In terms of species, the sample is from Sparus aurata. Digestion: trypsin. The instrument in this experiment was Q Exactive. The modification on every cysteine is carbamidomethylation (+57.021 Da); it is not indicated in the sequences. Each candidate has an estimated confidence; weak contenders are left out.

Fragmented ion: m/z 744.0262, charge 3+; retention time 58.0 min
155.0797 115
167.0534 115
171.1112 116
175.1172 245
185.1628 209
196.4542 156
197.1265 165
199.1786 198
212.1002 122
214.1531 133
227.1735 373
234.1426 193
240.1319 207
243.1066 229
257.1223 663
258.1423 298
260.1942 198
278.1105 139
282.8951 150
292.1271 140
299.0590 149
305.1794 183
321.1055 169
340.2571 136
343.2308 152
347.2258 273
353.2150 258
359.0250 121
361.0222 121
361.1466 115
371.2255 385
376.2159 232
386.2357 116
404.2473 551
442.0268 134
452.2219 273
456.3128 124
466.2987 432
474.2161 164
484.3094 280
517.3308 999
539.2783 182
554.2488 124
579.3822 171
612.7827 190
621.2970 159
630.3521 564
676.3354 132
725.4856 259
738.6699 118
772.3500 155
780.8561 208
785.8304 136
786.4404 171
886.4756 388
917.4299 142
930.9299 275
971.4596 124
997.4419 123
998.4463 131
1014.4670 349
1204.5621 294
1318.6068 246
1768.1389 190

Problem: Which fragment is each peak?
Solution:
234.1426 → y2+ +SK
305.1794 → y3+ +A
376.2159 → y4+ +A
539.2783 → y5+ +Y
676.3354 → y6+ +H
886.4756 → y8+ +PL
1204.5621 → y11+ +GCT
1318.6068 → y12+ +N
780.8561 → y14++ +NQ
930.9299 → y17++ +NSV
257.1223 → b3+ +GAQ
772.3500 → y14-NH3++
554.2488 → b6-NH3+

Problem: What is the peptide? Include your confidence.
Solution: GAQLNSVNQNGCTPLHYAASK
Certainty: very strong

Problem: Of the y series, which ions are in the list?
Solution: y2, y3, y4, y5, y6, y8, y11, y12, y14 and y17.

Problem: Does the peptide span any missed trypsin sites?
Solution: Zero.